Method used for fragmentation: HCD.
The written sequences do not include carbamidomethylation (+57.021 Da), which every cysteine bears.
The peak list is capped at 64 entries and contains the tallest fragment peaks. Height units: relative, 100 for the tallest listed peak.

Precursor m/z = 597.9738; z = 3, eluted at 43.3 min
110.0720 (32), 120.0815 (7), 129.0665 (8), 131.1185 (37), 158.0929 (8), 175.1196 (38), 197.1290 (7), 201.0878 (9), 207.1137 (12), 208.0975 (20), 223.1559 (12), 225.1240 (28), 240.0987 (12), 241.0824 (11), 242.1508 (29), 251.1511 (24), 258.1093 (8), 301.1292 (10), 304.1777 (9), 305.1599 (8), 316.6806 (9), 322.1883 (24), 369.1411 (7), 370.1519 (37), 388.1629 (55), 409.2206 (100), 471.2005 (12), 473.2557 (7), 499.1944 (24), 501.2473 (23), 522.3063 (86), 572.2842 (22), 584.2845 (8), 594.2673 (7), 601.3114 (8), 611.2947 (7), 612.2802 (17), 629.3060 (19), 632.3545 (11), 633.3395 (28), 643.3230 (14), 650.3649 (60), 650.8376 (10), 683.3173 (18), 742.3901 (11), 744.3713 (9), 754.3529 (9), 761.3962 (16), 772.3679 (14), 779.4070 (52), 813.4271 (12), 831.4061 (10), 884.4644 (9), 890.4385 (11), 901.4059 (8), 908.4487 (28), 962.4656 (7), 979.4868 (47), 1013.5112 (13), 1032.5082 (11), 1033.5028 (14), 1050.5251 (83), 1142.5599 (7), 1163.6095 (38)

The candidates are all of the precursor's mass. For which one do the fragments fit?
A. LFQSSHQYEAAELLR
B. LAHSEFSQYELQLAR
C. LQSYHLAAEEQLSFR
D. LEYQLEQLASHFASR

Choose C, LQSYHLAAEEQLSFR. Matched b and y fragment ions: 1 for A, 4 for B, 18 for C and 1 for D.

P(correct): 99%
Assignments:
* 110.0720 = H immonium
* 120.0815 = F immonium
* 158.0929 = y1-NH3+
* 175.1196 = y1+
* 201.0878 = internal AE
* 223.1559 = internal HL-CO
* 225.1240 = b2-NH3+
* 240.0987 = internal EQ-H2O
* 242.1508 = b2+
* 251.1511 = internal HL
* 258.1093 = internal EQ
* 301.1292 = internal YH
* 304.1777 = y2-H2O+
* 305.1599 = y2-NH3+
* 316.6806 = y5-H2O++
* 322.1883 = y2+
* 370.1519 = internal SYH-H2O
* 388.1629 = internal SYH
* 409.2206 = y3+
* 501.2473 = internal SYHL
* 522.3063 = y4+
* 601.3114 = a5+
* 611.2947 = b5-H2O+
* 612.2802 = b5-NH3+
* 629.3060 = b5+
* 632.3545 = y5-H2O+
* 633.3395 = y5-NH3+
* 650.3649 = y5+
* 650.8376 = y11++
* 742.3901 = b6+
* 761.3962 = y6-H2O+
* 779.4070 = y6+
* 813.4271 = b7+
* 831.4061 = y14-NH3++
* 884.4644 = b8+
* 890.4385 = y7-H2O+
* 908.4487 = y7+
* 962.4656 = y8-NH3+
* 979.4868 = y8+
* 1013.5112 = b9+
* 1032.5082 = y9-H2O+
* 1033.5028 = y9-NH3+
* 1050.5251 = y9+
* 1142.5599 = b10+
* 1163.6095 = y10+